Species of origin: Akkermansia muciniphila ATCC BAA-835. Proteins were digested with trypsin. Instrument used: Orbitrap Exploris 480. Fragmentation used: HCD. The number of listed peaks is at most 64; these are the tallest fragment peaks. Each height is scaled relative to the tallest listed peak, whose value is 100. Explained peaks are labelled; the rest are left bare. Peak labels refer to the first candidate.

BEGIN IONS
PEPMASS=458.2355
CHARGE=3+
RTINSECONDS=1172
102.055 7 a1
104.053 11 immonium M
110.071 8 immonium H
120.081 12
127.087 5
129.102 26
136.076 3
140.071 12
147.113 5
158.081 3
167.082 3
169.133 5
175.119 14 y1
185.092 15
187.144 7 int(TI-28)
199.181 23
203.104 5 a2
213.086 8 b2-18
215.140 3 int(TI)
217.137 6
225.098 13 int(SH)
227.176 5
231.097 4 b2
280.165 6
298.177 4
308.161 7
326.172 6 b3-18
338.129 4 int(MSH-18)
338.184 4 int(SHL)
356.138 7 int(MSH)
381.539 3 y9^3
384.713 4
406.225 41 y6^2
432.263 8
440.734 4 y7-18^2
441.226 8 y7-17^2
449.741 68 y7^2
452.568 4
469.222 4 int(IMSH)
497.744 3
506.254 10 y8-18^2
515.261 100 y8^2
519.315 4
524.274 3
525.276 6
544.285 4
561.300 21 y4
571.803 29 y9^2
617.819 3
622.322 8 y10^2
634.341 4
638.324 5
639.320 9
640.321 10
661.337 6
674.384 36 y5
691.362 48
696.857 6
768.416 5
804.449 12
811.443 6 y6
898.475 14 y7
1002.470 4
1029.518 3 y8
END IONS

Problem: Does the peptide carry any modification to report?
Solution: None to report.

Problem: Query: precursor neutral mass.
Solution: It comes to 1371.685 Da, via (m/z − 1.00728) × 3.

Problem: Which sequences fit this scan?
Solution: ETIMSHLEKER (99%)